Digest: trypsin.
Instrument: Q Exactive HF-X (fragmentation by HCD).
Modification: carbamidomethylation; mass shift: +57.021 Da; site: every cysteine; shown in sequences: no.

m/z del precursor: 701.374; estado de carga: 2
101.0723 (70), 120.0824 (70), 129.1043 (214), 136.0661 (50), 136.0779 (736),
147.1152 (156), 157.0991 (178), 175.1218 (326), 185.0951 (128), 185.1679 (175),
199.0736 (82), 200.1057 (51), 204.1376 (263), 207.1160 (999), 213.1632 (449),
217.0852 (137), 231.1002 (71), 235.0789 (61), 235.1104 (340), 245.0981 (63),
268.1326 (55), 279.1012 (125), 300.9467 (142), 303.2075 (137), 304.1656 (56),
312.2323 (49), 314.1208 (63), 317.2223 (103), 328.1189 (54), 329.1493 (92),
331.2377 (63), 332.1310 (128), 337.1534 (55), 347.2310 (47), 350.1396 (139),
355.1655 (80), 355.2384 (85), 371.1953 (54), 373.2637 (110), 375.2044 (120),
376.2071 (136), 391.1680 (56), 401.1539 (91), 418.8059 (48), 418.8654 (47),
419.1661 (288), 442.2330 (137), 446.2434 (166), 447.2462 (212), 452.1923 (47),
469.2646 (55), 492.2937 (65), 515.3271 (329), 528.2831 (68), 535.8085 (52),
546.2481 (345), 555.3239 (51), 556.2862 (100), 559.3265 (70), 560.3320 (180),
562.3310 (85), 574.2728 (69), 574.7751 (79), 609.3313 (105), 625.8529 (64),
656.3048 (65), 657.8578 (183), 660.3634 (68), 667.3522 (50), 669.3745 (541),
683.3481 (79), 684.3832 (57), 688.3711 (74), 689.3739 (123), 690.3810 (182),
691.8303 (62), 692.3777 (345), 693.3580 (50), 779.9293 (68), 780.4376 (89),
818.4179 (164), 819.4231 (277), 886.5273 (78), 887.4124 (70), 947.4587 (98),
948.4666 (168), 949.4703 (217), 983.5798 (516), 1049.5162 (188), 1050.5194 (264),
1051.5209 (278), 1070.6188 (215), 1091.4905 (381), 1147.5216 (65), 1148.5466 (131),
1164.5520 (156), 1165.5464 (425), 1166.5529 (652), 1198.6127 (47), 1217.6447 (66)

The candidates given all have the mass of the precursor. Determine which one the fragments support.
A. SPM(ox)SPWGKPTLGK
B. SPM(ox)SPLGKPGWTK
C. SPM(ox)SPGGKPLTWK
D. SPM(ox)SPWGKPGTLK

Answer: A
The b and y ions that match come to 16 for A, 12 for B, 12 for C and 14 for D.

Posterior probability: 99%
Interpreted peaks:
147.1152,y_1
204.1376,y_2
317.2223,y_3
515.3271,y_5
886.5273,y_8
983.5798,y_9
492.2937,y_9(2+)
1070.6188,y_10
535.8085,y_10(2+)
1217.6447,y_11
609.3313,y_11(2+)
657.8578,y_12(2+)
185.0951,b_2
332.1310,b_3
419.1661,b_4
1198.6127,b_11
129.1043,y_1-18
268.1326,b_3-64
314.1208,b_3-18
355.1655,b_4-64
401.1539,b_4-18
157.0991,a_2
391.1680,a_4
669.3745,p-64(2+)